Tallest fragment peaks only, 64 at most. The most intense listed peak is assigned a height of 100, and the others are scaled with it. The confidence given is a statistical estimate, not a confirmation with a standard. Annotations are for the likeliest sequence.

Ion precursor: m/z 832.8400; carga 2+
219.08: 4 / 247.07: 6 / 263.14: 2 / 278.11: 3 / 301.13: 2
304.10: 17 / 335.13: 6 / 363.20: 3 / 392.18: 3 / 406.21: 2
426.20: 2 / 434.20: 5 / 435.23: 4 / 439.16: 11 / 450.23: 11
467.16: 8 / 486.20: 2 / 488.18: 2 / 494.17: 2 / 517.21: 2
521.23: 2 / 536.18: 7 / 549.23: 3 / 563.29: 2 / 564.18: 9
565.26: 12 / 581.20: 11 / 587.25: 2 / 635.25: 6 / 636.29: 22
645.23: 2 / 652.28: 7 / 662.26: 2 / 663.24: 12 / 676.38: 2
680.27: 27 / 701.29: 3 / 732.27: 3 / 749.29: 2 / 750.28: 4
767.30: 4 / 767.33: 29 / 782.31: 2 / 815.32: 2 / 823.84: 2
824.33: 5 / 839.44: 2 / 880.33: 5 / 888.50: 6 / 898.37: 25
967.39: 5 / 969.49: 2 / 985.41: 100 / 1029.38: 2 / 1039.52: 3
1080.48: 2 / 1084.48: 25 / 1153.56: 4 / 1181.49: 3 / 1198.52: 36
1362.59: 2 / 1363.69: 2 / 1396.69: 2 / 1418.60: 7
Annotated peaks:
  363.20 y3 +TSR
  450.23 y4 +S
  565.26 y5 +D
  636.29 y6 +A
  767.33 y7 +M
  898.37 y8 +M
  985.41 y9 +S
  1084.48 y10 +V
  1198.52 y11 +N
  1418.60 y13 +GY
  247.07 b2 +DM
  304.10 b3 +G
  467.16 b4 +Y
  581.20 b5 +N
  680.27 b6 +V
  767.30 b7 +S
  1029.38 b9 +MM
  967.39 y9-H2O
  1181.49 y11-NH3
  701.29 y13-NH3^2+
  564.18 b5-NH3
  662.26 b6-H2O
  663.24 b6-NH3
  749.29 b7-H2O
  750.28 b7-NH3
  880.33 b8-H2O
  219.08 a2
  439.16 a4
  652.28 a6
  823.84 precursor-H2O^2+
  824.33 precursor-NH3^2+
  278.11 internal YN
  335.13 internal GYN
  434.20 internal GYNV
Peptide candidates:
1. DMGYNVSMMADSTSR 99%
Modifications: none | Theoretical neutral mass: 1663.6640 Da | Explained intensity: 85% | Bonds covered: 11 of 14 | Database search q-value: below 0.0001 | Measured neutral mass: 1663.665 Da | Order not shown by the fragments: D1-M2, T13-R15

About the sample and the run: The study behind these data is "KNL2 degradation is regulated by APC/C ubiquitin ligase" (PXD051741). The sample analysed here came from Arabidopsis thaliana. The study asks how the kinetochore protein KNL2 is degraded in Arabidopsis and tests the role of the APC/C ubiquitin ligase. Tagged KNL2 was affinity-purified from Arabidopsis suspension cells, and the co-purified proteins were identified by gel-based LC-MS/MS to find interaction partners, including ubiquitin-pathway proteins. Sample details: extract: IgG bead affinity purification, in-gel tryptic digest. Digest: trypsin. MS used: maXis.